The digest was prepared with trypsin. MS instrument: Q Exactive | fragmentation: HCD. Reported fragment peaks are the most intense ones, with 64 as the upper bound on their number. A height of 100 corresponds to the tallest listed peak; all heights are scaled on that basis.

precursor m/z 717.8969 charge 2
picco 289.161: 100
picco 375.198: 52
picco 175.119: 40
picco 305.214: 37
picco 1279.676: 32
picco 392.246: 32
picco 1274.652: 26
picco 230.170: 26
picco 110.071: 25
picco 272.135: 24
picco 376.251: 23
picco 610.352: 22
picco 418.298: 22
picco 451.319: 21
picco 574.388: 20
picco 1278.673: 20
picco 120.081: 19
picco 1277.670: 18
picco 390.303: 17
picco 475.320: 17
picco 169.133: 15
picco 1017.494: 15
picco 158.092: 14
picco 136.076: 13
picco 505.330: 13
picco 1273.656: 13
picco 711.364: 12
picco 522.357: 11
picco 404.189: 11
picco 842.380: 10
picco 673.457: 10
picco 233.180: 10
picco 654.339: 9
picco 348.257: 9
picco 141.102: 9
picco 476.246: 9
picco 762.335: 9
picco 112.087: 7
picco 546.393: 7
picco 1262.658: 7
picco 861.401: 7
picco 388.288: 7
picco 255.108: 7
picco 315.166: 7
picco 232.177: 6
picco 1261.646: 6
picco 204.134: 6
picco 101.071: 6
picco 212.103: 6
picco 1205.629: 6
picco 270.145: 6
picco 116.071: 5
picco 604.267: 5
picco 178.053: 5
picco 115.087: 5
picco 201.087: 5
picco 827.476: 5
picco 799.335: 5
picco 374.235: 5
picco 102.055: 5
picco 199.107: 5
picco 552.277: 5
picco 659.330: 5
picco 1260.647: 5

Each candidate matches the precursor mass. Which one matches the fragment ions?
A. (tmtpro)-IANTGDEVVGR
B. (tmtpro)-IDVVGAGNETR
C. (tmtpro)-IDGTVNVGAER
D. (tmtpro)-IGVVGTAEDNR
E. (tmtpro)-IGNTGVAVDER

Candidate D.

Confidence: 99%
Peak assignments: 175.119 is y1; 289.161 is y2; 404.189 is y3; 604.267 is y5; 762.335 is y7; 861.401 is y8; 1017.494 is y10; 418.298 is b1; 475.320 is b2; 574.388 is b3; 673.457 is b4; 158.092 is y1-NH3; 272.135 is y2-NH3; 390.303 is a1; 546.393 is a3; 102.055 is immonium E; 112.087 is immonium R-NH3; 305.214 is whole tag